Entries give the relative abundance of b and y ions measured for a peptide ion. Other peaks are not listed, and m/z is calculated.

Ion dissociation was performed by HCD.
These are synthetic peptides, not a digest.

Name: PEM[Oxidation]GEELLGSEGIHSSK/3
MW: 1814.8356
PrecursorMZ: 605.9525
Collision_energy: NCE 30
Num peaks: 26
147.113 25 y1
227.103 20 b2
234.145 13 y2
314.674 5 y6^2
321.177 20 y3
374.138 13 b3
379.196 4 y7^2
422.712 16 y8^2
431.159 4 b4
451.222 24 y9^2
458.236 32 y4
507.764 20 y10^2
560.202 16 b5
564.306 5 y11^2
571.320 8 y5
628.341 36 y6
689.245 81 b6
748.340 5 b14^2
757.384 21 y7
795.377 6 y15^2
802.329 68 b7
844.416 25 y8
901.437 100 y9
915.413 7 b8
1014.521 22 y10
1127.605 5 y11

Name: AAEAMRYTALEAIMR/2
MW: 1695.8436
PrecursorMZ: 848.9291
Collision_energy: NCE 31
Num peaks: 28
143.081 13 b2
175.119 76 y1
272.124 20 b3
306.159 12 y2
343.161 19 b4
402.226 8 y7^2
419.243 6 y3
474.202 7 b5
483.229 5 b9^2
490.281 59 y4
539.771 6 b10^2
604.292 28 b11^2
612.332 7 y10^2
619.323 14 y5
630.303 19 b6
639.811 15 b12^2
713.371 100 y12^2
732.407 11 y6
793.366 5 b7
803.444 24 y7
904.492 37 y8
965.451 11 b9
1067.555 46 y9
1078.535 10 b10
1207.578 53 b11
1278.615 29 b12
1391.699 16 b13
1522.739 25 b14

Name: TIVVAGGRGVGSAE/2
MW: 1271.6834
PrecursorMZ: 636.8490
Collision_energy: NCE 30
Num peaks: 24
148.060 19 y1
215.139 100 b2
219.098 13 y2
306.130 1 y3
314.207 65 b3
363.151 4 y4
395.196 1 y9^2
413.276 13 b4
430.715 3 y10^2
480.249 4 y11^2
484.313 4 b5
519.241 1 y6
529.783 5 y12^2
675.342 2 y7
732.363 10 y8
754.457 3 b8
789.385 74 y9
860.422 97 y10
910.547 10 b10
959.490 66 y11
967.568 4 b11
1054.600 5 b12
1058.559 54 y12
1125.637 2 b13

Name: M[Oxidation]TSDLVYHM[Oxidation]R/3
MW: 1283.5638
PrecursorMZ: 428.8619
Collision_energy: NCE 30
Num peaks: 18
175.119 18 y1
230.110 15 y3^2
249.090 10 b2
311.642 39 y4^2
322.154 20 y2
361.176 39 y5^2
417.718 34 y6^2
451.149 8 b4
459.213 55 y3
475.232 28 y7^2
482.216 5 b8^2
518.748 48 y8^2
569.271 5 y9^2
622.277 100 y4
721.345 33 y5
826.365 1 b7
834.429 6 y6
949.456 1 y7

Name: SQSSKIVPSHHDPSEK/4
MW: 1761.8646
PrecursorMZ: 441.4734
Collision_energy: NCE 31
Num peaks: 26
147.113 25 y1
216.098 24 b2
276.155 8 y2
303.130 3 b3
316.174 2 b6^2
345.161 9 y9^3
356.667 16 y6^2
363.187 7 y3
425.196 15 y7^2
435.218 4 b12^3
457.751 3 b9^2
458.577 4 y12^3
460.240 100 y4
468.712 11 y8^2
487.588 3 y13^3
516.599 16 y14^3
517.239 83 y9^2
518.257 21 b5
566.773 17 y10^2
623.315 4 y11^2
631.341 34 b6
712.326 21 y6
730.409 3 b7
849.385 4 y7
936.417 5 y8
1033.470 7 y9

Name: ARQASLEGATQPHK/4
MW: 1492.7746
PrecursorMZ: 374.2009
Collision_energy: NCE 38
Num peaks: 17
147.113 20 y1
228.146 47 b2
284.172 44 y2
305.669 7 y5^2
341.188 6 y6^2
356.204 49 b3
369.698 6 y7^2
381.224 100 y3
427.241 36 b4
493.257 6 b10^2
509.283 4 y4
514.273 62 b5
557.286 5 b11^2
610.331 24 y5
627.357 14 b6
738.389 14 y7
867.432 4 y8

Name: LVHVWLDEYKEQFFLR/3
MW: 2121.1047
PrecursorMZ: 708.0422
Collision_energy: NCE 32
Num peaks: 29
175.119 45 y1
213.160 10 b2
288.203 5 y2
350.219 84 b3
420.224 19 y6^2
435.271 15 y3
449.287 25 b4
484.272 31 y7^2
565.803 17 y8^2
582.340 37 y4
630.325 35 y9^2
635.366 11 b5
687.838 16 y10^2
710.398 45 y5
744.380 33 y11^2
748.450 6 b6
837.420 66 y12^2
839.441 100 y6
863.477 7 b7
886.954 34 y13^2
955.483 31 y14^2
967.536 36 y7
974.504 6 b15^2
992.520 15 b8
1130.599 13 y8
1259.642 10 y9
1374.669 21 y10
1487.753 13 y11
1673.832 11 y12

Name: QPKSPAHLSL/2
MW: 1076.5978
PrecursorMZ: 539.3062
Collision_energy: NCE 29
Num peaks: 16
110.071 70 Imm-H
132.102 32 y1
219.134 100 y2
332.218 52 y3
373.701 19 b7^2
426.751 35 y8^2
430.243 24 b8^2
469.277 49 y4
473.759 73 b9^2
475.277 26 y9^2
540.314 10 y5
637.367 75 y6
724.399 54 y7
746.394 11 b7
852.494 71 y8
949.547 9 y9